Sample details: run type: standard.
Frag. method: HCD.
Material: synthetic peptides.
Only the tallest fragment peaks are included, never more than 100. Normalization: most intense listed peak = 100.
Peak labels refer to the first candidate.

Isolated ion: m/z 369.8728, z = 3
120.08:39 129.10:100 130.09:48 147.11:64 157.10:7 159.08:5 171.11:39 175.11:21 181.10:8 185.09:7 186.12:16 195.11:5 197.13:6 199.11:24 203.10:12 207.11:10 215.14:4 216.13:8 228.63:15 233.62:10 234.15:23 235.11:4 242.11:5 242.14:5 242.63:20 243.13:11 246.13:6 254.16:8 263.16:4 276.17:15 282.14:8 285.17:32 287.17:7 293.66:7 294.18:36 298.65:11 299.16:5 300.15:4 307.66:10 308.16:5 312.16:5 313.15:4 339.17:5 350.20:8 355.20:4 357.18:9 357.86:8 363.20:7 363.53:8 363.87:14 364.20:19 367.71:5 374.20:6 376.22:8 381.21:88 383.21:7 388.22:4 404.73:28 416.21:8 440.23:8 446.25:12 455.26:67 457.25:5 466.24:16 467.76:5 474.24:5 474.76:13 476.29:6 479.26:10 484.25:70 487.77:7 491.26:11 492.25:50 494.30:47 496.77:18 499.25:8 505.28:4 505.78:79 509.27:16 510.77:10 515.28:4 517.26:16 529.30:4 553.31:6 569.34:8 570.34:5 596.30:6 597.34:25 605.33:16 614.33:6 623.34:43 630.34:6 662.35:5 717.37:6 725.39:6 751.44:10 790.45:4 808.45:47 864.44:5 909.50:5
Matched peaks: 147.11 is y1, 294.18 is y2, 381.21 is y3, 494.30 is y4, 623.34 is y5, 751.44 is y6, 376.22 is y6++, 808.45 is y7, 404.73 is y7++, 909.50 is y8, 455.26 is y8++, 505.78 is y9++, 199.11 is b2, 300.15 is b3, 357.18 is b4, 364.20 is b7++, 129.10 is y1-H2O, 130.09 is y1-NH3, 276.17 is y2-H2O, 363.20 is y3-H2O, 476.29 is y4-H2O, 605.33 is y5-H2O, 367.71 is y6-NH3++, 790.45 is y7-H2O, 446.25 is y8-H2O++, 496.77 is y9-H2O++, 181.10 is b2-H2O, 282.14 is b3-H2O, 339.17 is b4-H2O, 596.30 is b6-H2O, 298.65 is b6-H2O++, 171.11 is a2, 363.87 is precursor-H2O+++, 159.08 is int(TG), 175.11 is int(TT-CO), 185.09 is int(TT-H2O), 186.12 is int(GK), 203.10 is int(TT), 207.11 is int(SF-CO), 215.14 is int(EL-CO), 235.11 is int(SF), 243.13 is int(EL), 287.17 is int(TGK), 388.22 is int(TTGK), 416.21 is int(TGKE), 120.08 is Imm-F
Ranking:
1. PTTGKELSFK	confident
Backbone bonds with an ion: 9 of 9
Order not shown by the fragments: none